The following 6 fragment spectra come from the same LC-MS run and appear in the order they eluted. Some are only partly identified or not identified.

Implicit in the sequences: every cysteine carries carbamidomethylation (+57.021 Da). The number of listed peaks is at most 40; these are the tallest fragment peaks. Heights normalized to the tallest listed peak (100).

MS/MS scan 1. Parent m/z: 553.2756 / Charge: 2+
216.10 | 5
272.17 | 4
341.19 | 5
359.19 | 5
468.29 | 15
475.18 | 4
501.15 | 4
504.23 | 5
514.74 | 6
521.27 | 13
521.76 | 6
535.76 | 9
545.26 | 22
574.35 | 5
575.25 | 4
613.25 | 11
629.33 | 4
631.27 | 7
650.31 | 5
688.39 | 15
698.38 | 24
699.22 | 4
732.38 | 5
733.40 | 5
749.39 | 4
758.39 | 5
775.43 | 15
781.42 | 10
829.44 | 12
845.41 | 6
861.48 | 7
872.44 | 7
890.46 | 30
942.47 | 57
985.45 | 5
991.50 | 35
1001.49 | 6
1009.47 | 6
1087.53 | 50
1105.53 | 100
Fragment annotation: [(272.17, "y2"), (468.29, "y4"), (698.38, "y6"), (845.41, "y7"), (942.47, "y8"), (781.42, "y7-CH4SO"), (521.27, "parent-CH4SO++"), (1105.53, "parent")]
Sequence: YPM[Oxidation]TEPVPR (likely, 70%)

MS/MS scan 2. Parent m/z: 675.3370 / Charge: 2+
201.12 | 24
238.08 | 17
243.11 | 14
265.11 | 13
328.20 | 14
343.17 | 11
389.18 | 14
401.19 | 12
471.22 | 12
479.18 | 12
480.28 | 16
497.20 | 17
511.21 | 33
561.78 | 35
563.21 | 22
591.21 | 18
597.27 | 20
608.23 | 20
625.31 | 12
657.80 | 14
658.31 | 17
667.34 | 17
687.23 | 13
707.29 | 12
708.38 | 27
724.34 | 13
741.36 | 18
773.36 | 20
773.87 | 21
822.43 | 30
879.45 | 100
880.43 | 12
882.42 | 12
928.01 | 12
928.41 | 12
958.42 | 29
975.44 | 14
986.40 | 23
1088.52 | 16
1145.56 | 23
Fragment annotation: none made
Sequence: no confident match

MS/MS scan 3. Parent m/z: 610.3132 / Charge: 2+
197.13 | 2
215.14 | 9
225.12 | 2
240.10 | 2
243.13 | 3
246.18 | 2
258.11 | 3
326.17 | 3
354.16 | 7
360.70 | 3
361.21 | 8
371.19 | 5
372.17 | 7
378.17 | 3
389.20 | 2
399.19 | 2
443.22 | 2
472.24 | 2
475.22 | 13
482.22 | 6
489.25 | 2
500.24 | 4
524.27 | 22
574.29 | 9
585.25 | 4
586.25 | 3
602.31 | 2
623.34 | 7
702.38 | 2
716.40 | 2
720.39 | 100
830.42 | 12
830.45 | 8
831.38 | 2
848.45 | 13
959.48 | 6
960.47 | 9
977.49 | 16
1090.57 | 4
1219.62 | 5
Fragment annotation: none made
Sequence: no peptide assigned

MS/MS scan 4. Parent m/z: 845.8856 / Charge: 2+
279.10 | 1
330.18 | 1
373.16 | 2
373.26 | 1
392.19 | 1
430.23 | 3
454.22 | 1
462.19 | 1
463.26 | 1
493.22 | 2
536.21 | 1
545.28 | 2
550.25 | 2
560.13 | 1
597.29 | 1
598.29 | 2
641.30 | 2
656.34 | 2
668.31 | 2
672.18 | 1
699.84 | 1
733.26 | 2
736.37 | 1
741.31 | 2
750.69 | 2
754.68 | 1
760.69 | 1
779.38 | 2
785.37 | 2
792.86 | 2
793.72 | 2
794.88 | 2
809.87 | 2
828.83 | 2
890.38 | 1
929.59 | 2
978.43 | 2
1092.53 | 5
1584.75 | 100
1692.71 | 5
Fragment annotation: none made
Sequence: no reliable match

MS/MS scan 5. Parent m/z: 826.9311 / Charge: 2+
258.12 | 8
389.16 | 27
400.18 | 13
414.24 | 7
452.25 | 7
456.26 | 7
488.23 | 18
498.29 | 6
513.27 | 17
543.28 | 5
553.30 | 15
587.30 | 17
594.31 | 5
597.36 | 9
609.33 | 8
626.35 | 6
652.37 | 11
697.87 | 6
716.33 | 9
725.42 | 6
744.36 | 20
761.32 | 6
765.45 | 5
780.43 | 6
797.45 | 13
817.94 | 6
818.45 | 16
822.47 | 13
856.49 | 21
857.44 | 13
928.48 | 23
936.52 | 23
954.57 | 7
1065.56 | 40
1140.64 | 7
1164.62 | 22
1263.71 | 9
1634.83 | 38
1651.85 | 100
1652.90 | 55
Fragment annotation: none made
Sequence: unknown

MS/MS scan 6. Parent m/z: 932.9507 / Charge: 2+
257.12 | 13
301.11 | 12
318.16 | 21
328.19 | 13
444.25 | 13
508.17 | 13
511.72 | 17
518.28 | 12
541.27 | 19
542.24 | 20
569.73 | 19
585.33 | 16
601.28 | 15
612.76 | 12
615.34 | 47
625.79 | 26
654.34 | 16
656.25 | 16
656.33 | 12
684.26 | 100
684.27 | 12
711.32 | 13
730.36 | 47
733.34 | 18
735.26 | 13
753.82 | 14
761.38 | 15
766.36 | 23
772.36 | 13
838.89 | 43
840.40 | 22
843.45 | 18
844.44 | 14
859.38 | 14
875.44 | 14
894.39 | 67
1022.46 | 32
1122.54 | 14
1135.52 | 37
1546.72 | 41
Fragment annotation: none made
Sequence: unassigned

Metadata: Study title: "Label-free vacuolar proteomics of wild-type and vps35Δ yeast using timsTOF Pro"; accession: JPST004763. The biological material was derived from Saccharomyces cerevisiae. Sample conditions: strain: BY4741; material: isolated vacuoles; genotype: vps35 deletion; time: stationary phase. The sample was digested using trypsin. What were the spectra measured on? timsTOF Pro.